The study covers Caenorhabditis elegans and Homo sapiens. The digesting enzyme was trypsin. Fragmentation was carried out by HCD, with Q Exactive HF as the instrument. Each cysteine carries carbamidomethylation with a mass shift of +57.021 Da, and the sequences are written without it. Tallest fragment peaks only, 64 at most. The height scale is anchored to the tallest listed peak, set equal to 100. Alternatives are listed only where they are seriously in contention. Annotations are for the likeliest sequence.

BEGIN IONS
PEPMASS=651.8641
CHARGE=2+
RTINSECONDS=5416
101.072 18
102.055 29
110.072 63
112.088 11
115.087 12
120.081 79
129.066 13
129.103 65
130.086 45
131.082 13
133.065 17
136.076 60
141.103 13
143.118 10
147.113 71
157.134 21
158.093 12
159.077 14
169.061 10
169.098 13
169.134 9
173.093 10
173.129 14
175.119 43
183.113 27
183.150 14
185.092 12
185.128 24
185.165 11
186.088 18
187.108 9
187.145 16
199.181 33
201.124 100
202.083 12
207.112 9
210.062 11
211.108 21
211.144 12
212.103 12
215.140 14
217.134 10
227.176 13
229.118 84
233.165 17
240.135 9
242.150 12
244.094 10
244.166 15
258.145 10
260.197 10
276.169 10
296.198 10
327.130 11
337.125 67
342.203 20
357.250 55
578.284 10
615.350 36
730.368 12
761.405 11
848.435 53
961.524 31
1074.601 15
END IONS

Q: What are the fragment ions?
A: 147.113 is y1, 260.197 is y2, 357.250 is y3, 761.405 is y7, 848.435 is y8, 961.524 is y9, 1074.601 is y10, 229.118 is b2, 342.203 is b3, 129.103 is y1-18, 130.086 is y1-17, 211.108 is b2-18, 102.055 is a1, 201.124 is a2

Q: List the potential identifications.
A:
1. EVIISSTTDPIK (confident, 99%)

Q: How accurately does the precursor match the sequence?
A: Calculated m/z: 651.8612; error: +4.4 ppm.

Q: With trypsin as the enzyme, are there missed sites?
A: The peptide contains none.

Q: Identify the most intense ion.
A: The m/z 201.124 peak is a2, meaning the first 2 residues (EV), charge 1+, minus CO.

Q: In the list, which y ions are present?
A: y1, y2, y3, y7, y8, y9 and y10.